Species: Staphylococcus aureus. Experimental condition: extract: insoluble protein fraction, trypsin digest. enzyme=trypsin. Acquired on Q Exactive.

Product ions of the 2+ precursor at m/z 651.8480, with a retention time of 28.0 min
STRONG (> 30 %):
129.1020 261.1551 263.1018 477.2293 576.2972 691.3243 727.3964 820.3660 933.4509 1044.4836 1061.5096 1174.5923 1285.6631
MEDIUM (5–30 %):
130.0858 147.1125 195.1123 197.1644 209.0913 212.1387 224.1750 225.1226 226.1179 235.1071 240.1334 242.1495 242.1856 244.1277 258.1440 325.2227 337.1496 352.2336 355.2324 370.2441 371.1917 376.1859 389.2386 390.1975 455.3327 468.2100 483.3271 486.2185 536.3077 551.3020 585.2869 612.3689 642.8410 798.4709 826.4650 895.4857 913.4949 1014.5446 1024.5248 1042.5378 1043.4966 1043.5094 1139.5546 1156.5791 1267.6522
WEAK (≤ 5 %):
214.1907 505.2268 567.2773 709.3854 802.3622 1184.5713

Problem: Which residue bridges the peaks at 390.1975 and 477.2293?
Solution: For a gap of 87.0318, the match is serine (S), with residue mass 87.0320.

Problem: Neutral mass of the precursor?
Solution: 1301.681 Da; that is (m/z − 1.00728) times 2.

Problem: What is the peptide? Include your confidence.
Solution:
- KLQLEDVSENK, probability 99%

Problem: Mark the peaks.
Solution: y1-H2O = 129.1020; y1-NH3 = 130.0858; y1 = 147.1125; a2 = 214.1907; b2-H2O = 224.1750; int LQ = 242.1495; b2 = 242.1856; y2-NH3 = 244.1277; y2 = 261.1551; b3-H2O = 352.2336; int LQL = 355.2324; b3 = 370.2441; int QLE = 371.1917; y3 = 390.1975; a4 = 455.3327; y4 = 477.2293; b4 = 483.3271; int QLED = 486.2185; y5 = 576.2972; b5 = 612.3689; parent-H2O^2 = 642.8410; y6 = 691.3243; b6-H2O = 709.3854; b6 = 727.3964; a7 = 798.4709; y7-H2O = 802.3622; y7 = 820.3660; b7 = 826.4650; b8-H2O = 895.4857; b8 = 913.4949; y8 = 933.4509; a9 = 1014.5446; b9-H2O = 1024.5248; b9 = 1042.5378; y9-H2O = 1043.4966; y9-NH3 = 1044.4836; y9 = 1061.5096; b10-NH3 = 1139.5546; b10 = 1156.5791; y10 = 1174.5923

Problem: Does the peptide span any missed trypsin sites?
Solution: 1 missed, following K1.

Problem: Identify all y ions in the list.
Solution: y1, y2, y3, y4, y5, y6, y7, y8, y9 and y10.

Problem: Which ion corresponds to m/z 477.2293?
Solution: Ion y4 is the peak at m/z 477.2293: the last 4 residues (SENK), charge 1+.

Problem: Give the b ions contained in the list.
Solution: b2, b3, b4, b5, b6, b7, b8, b9 and b10.